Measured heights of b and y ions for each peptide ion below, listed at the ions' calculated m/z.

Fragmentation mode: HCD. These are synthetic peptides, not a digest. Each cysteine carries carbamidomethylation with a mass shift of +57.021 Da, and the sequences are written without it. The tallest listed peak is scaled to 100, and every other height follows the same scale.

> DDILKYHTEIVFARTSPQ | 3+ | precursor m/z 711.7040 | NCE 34
    m/z 147.076 (I 99) <y1+>
    m/z 231.061 (I 24) <b2+>
    m/z 244.129 (I 49) <y2+>
    m/z 331.161 (I 5) <y3+>
    m/z 344.145 (I 35) <b3+>
    m/z 443.227 (I 17) <b7++>
    m/z 457.229 (I 9) <b4+>
    m/z 493.751 (I 15) <b8++>
    m/z 558.272 (I 34) <b9++>
    m/z 588.310 (I 5) <y5+>
    m/z 614.814 (I 12) <b10++>
    m/z 659.347 (I 36) <y6+>
    m/z 693.362 (I 7) <y12++>
    m/z 748.388 (I 12) <b6+>
    m/z 773.401 (I 7) <b13++>
    m/z 806.416 (I 100) <y7+>
    m/z 838.941 (I 11) <y14++>
    m/z 885.446 (I 13) <b7+>
    m/z 895.483 (I 11) <y15++>
    m/z 905.484 (I 70) <y8+>
    m/z 945.491 (I 9) <b16++>
    m/z 1018.568 (I 31) <y9+>
    m/z 1115.537 (I 7) <b9+>
    m/z 1147.611 (I 26) <y10+>
    m/z 1248.658 (I 18) <y11+>

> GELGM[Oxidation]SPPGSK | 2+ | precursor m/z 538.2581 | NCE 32
    m/z 147.113 (I 7) <y1+>
    m/z 187.071 (I 46) <b2+>
    m/z 234.145 (I 4) <y2+>
    m/z 291.166 (I 8) <y3+>
    m/z 300.155 (I 8) <b3+>
    m/z 357.177 (I 11) <b4+>
    m/z 360.173 (I 10) <y7++>
    m/z 388.219 (I 21) <y4+>
    m/z 388.684 (I 4) <y8++>
    m/z 445.226 (I 30) <y9++>
    m/z 485.272 (I 73) <y5+>
    m/z 504.212 (I 2) <b5+>
    m/z 572.304 (I 58) <y6+>
    m/z 591.244 (I 2) <b6+>
    m/z 719.339 (I 21) <y7+>
    m/z 776.361 (I 100) <y8+>
    m/z 889.445 (I 28) <y9+>
    m/z 929.403 (I 1) <b10+>

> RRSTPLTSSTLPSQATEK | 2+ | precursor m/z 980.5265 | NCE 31
    m/z 147.113 (I 10) <y1+>
    m/z 313.210 (I 10) <b2+>
    m/z 377.203 (I 22) <y3+>
    m/z 400.242 (I 10) <b3+>
    m/z 448.240 (I 16) <y4+>
    m/z 756.910 (I 12) <b14++>
    m/z 760.384 (I 71) <y7+>
    m/z 792.429 (I 14) <b15++>
    m/z 842.952 (I 13) <b16++>
    m/z 873.468 (I 11) <y8+>
    m/z 907.474 (I 100) <b17++>
    m/z 1061.547 (I 8) <y10+>
    m/z 1200.670 (I 11) <b11+>
    m/z 1459.764 (I 10) <y14+>

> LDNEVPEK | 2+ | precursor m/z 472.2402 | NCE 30
    m/z 147.113 (I 23) <y1+>
    m/z 229.118 (I 27) <b2+>
    m/z 276.155 (I 5) <y2+>
    m/z 343.161 (I 11) <b3+>
    m/z 373.208 (I 100) <y3+>
    m/z 472.277 (I 29) <y4+>
    m/z 571.272 (I 3) <b5+>
    m/z 601.319 (I 8) <y5+>
    m/z 715.362 (I 45) <y6+>
    m/z 797.368 (I 2) <b7+>
    m/z 830.389 (I 61) <y7+>

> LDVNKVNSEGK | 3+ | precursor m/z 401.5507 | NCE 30
    m/z 147.113 (I 20) <y1+>
    m/z 204.134 (I 77) <y2+>
    m/z 229.118 (I 38) <b2+>
    m/z 333.177 (I 9) <y3+>
    m/z 381.211 (I 20) <y7++>
    m/z 420.209 (I 27) <y4+>
    m/z 438.233 (I 67) <y8++>
    m/z 487.767 (I 37) <y9++>
    m/z 534.252 (I 82) <y5+>
    m/z 545.280 (I 75) <y10++>
    m/z 633.320 (I 100) <y6+>
    m/z 761.415 (I 49) <y7+>
    m/z 875.458 (I 49) <y8+>

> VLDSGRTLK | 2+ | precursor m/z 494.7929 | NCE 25
    m/z 147.113 (I 23) <y1+>
    m/z 213.160 (I 32) <b2+>
    m/z 260.197 (I 2) <y2+>
    m/z 328.187 (I 12) <b3+>
    m/z 331.203 (I 5) <y6++>
    m/z 388.717 (I 14) <y7++>
    m/z 421.740 (I 1) <b8++>
    m/z 445.259 (I 39) <y8++>
    m/z 574.367 (I 4) <y5+>
    m/z 661.399 (I 18) <y6+>
    m/z 776.426 (I 100) <y7+>
    m/z 842.473 (I 15) <b8+>
    m/z 889.510 (I 14) <y8+>

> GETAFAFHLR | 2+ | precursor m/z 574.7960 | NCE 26
    m/z 175.119 (I 12) <y1+>
    m/z 187.071 (I 31) <b2+>
    m/z 288.119 (I 32) <b3+>
    m/z 288.203 (I 14) <y2+>
    m/z 322.187 (I 3) <y5++>
    m/z 359.156 (I 17) <b4+>
    m/z 395.722 (I 29) <y6++>
    m/z 425.262 (I 24) <y3+>
    m/z 431.240 (I 24) <y7++>
    m/z 481.764 (I 73) <y8++>
    m/z 506.225 (I 8) <b5+>
    m/z 546.285 (I 4) <y9++>
    m/z 572.330 (I 51) <y4+>
    m/z 577.262 (I 6) <b6+>
    m/z 643.367 (I 81) <y5+>
    m/z 724.330 (I 2) <b7+>
    m/z 790.436 (I 100) <y6+>
    m/z 861.473 (I 39) <y7+>
    m/z 962.521 (I 34) <y8+>
    m/z 974.473 (I 5) <b9+>

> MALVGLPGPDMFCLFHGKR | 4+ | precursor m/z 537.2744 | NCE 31
    m/z 175.119 (I 18) <y1+>
    m/z 203.085 (I 16) <b2+>
    m/z 249.151 (I 6) <y4++>
    m/z 303.214 (I 2) <y2+>
    m/z 316.169 (I 12) <b3+>
    m/z 322.685 (I 3) <y5++>
    m/z 360.235 (I 17) <y3+>
    m/z 379.227 (I 7) <y6++>
    m/z 415.237 (I 3) <b4+>
    m/z 459.242 (I 4) <y7++>
    m/z 469.894 (I 46) <y11+++>
    m/z 472.259 (I 26) <b5+>
    m/z 497.294 (I 23) <y4+>
    m/z 521.252 (I 100) <y13+++>
    m/z 532.777 (I 18) <y8++>
    m/z 585.343 (I 19) <b6+>
    m/z 598.297 (I 26) <y9++>
    m/z 644.363 (I 16) <y5+>
    m/z 655.810 (I 25) <y10++>
    m/z 704.337 (I 59) <y11++>
    m/z 732.847 (I 82) <y12++>
    m/z 739.417 (I 3) <b8+>
    m/z 757.447 (I 16) <y6+>
    m/z 781.374 (I 67) <y13++>
    m/z 866.427 (I 3) <y15++>
    m/z 917.477 (I 16) <y7+>
    m/z 1064.546 (I 10) <y8+>
    m/z 1195.586 (I 6) <y9+>
    m/z 1310.613 (I 3) <y10+>

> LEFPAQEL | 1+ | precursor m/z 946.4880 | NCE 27
    m/z 132.102 (I 3) <y1+>
    m/z 243.134 (I 12) <b2+>
    m/z 389.203 (I 10) <y3+>
    m/z 390.202 (I 6) <b3+>
    m/z 460.240 (I 3) <y4+>
    m/z 487.255 (I 4) <b4+>
    m/z 557.293 (I 100) <y5+>
    m/z 558.292 (I 6) <b5+>
    m/z 686.351 (I 12) <b6+>
    m/z 704.361 (I 41) <y6+>
    m/z 815.393 (I 11) <b7+>